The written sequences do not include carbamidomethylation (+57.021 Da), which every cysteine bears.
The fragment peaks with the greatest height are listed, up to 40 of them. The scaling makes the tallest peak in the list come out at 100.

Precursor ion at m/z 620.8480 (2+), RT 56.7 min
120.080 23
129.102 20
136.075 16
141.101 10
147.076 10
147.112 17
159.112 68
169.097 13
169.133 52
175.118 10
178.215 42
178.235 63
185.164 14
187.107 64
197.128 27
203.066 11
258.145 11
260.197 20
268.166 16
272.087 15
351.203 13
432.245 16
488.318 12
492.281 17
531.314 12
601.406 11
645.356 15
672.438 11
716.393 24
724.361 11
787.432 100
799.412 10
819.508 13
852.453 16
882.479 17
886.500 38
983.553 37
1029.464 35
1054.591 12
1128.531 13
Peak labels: 129.102: y1-H2O, 147.112: y1, 159.112: a2, 169.097: b2-H2O, 169.133: int(PV-CO), 187.107: b2, 197.128: int(PV), 258.145: b3, 260.197: y2, 268.166: int(VAP), 432.245: y4, 492.281: y10++, 531.314: y5, 645.356: y6, 716.393: y7, 787.432: y8, 886.500: y9, 983.553: y10, 1054.591: y11
Rank 1: SVAPVAANVGDLK - high
Modifications: none | Chemical formula: C54H93N15O18 | Monoisotopic mass: 1239.6823 Da | Bonds covered: 10 of 12 | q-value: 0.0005 | Precursor neutral mass: 1239.681 Da | Cleavage: one end was not made by the enzyme | Order taken from the database: S1-V2, G10-D11

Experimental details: This one is from Arabidopsis thaliana. Sample details: strain: Col-0; method: IP-MS, 140 min gradient, Orbitrap. The digesting enzyme was trypsin. Fragmented by HCD.